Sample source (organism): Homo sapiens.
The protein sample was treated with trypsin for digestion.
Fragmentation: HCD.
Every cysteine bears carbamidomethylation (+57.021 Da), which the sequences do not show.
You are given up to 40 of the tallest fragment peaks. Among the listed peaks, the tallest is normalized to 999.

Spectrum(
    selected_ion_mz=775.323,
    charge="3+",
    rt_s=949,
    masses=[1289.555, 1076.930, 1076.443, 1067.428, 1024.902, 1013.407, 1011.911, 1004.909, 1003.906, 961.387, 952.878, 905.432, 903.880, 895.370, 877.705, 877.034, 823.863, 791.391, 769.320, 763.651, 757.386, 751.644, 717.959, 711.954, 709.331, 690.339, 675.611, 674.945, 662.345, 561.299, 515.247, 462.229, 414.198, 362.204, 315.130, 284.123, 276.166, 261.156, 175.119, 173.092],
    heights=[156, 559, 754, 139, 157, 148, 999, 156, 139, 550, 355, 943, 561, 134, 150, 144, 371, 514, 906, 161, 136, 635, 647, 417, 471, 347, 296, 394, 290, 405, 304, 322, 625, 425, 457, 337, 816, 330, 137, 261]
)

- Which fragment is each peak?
  * 173.09 = b2
* 175.12 = y1
* 276.17 = y2
* 284.12 = b3-H2O
* 462.23 = y4
* 561.30 = y5
* 674.95 = y17^3
* 690.34 = y6
* 709.33 = y12^2
* 717.96 = y18^3
* 751.64 = y19^3
* 769.32 = prec-H2O^3
* 791.39 = y7
* 823.86 = y14^2
* 895.37 = y15-NH3^2
* 903.88 = y15^2
* 905.43 = y8
* 952.88 = y16-NH3^2
* 961.39 = y16^2
* 1011.91 = y17^2
* 1024.90 = b18^2
* 1067.43 = y18-H2O^2
* 1076.44 = y18^2
* 1289.56 = y11

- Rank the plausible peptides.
  ATETDCNDKCSHNTEVGETR (99%)